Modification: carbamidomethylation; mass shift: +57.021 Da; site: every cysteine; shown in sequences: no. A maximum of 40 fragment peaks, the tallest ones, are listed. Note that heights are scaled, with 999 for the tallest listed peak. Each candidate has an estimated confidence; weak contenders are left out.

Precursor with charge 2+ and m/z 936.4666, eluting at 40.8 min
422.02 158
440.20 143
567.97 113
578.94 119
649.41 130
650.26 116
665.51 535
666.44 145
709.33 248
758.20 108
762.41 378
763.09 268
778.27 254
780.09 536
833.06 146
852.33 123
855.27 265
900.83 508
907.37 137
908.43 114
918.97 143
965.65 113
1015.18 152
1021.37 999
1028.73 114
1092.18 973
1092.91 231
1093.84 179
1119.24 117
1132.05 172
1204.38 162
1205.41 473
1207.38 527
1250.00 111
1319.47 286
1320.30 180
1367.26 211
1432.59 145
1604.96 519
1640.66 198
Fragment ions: y5 (665.51), y6 +I (778.27), y7 +E (907.37), y8 +N (1021.37), y9 +A (1092.18), y10 +I (1205.41), y11 +N (1319.47), y12 +L (1432.59), y14 +GD (1604.96), y15^2 +V (852.33), y16^2 +P (900.83), b5 (440.20), b8 +LNI (780.09), b12 (1207.38), b15 +CCI (1640.66), b5-H2O (422.02), b7-H2O (649.41), b8-H2O (762.41), y5 iso1 (666.44), y11 iso1 (1320.30)
Proposed sequence: APVGDLNIANEICCIGR [confident]
Chemical formula: C77H130N24O26S2
Share of listed intensity explained: 70%
Cleavages seen: 12 of 16
From protein: Type I restriction enzyme S subunit (C8U37_10868, A0A2T5IL04)
Protein's organism: Trichococcus patagoniensis

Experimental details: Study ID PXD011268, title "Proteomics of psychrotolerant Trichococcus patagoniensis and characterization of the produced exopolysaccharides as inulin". Source organism: Trichococcus patagoniensis. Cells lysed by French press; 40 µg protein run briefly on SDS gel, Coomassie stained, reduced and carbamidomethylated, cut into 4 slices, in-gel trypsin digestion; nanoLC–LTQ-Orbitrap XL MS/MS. The protease here was trypsin. The spectra were recorded with CID fragmentation. Fragment tolerance: 0.5 m/z.